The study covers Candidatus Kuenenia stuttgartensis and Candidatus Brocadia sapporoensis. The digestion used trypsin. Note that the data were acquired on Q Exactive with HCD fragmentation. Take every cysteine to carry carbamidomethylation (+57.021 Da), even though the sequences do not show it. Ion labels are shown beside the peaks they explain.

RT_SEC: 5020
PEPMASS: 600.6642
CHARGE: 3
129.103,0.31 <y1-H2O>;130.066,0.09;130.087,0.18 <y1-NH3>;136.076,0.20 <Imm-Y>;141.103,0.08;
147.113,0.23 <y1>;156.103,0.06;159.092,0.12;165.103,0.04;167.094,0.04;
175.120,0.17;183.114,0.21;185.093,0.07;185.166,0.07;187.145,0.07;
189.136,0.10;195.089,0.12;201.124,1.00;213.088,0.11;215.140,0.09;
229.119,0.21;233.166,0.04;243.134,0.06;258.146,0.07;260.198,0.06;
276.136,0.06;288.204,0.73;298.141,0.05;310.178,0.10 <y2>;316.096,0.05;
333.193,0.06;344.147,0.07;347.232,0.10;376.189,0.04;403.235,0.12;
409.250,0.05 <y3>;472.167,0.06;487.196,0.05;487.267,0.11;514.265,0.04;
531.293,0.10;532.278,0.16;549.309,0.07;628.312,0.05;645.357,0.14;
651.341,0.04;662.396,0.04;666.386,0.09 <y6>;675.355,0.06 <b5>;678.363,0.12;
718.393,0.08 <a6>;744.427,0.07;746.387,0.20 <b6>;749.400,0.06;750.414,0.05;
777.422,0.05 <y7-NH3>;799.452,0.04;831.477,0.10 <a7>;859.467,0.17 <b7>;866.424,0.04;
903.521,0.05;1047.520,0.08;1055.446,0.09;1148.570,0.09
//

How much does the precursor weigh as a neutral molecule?
1798.971 Da, calculated as (m/z − 1.00728) × 3.

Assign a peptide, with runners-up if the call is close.
#1 LREEFALFQSGIVYK	very strong
Probably co-isolated: LDDIGHTGMDVIEDIR, charge 3, m/z 600.30; its peaks: y1 175.120, b2 229.119, y2 288.204, b3 344.147, y3 403.235, y4 532.278, y5 645.357, y6 744.427, y9 1047.520, b10 1055.446, y10 1148.570